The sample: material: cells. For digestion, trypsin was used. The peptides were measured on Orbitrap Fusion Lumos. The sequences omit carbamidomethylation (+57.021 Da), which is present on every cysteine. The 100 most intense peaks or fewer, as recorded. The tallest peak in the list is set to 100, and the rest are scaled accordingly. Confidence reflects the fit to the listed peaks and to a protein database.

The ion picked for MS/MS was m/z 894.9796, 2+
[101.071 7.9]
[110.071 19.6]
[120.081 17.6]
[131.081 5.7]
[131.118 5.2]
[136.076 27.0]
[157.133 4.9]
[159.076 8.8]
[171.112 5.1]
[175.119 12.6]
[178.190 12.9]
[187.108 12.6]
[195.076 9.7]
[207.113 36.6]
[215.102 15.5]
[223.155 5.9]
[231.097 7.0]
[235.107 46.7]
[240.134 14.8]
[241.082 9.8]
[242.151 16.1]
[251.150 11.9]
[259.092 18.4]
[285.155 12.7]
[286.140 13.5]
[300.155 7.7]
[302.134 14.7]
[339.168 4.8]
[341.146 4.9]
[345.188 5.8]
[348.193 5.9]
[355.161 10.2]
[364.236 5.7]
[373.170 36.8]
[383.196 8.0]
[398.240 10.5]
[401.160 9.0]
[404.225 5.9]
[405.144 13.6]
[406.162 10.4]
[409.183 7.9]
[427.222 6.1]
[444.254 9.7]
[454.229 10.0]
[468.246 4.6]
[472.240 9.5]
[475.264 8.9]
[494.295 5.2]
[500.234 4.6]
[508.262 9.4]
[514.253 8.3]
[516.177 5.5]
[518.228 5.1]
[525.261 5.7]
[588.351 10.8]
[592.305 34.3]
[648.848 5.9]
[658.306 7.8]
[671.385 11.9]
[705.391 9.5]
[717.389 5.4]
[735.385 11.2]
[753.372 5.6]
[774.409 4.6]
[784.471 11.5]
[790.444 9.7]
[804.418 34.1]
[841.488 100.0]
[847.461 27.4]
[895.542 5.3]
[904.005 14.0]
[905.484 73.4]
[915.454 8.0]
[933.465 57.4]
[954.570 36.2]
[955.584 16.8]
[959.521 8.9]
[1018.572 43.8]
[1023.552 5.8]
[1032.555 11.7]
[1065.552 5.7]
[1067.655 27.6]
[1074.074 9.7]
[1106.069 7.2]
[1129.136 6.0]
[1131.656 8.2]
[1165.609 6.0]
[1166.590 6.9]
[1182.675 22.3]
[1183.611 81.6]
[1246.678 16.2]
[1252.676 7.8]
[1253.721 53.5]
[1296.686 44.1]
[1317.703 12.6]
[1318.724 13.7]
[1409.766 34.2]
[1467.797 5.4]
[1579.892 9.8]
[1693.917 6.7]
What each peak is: 175.119 y1+ +R, 409.183 y3+ +M(ox)S, 508.262 y4+ +V, 735.385 y6+ +NL, 905.484 y8+ +GL, 1018.572 y9+ +I, 1131.656 y10+ +L, 1246.678 y11+ +D, 1317.703 y12+ +A, 159.076 b2+ +AS, 373.170 b4+ +VD, 472.240 b5+ +V, 658.306 b7+ +AD, 345.188 y3-CH4SO+, 444.254 y4-CH4SO+, 671.385 y6-CH4SO+, 784.471 y7-CH4SO+, 841.488 y8-CH4SO+, 954.570 y9-CH4SO+, 1067.655 y10-CH4SO+, 1253.721 y12-CH4SO+, 240.134 b3-H2O+, 355.161 b4-H2O+, 454.229 b5-H2O+, 525.261 b6-H2O+, 753.372 b8-H2O+, 131.081 a2+
Interpretation: ASVDVADLIGLNLVM(ox)SR, confident, 99%
PTMs: oxidation on M15 | Chemical formula: C76H133N21O26S | Explained intensity: 36% | Bond coverage: 11 of 16 | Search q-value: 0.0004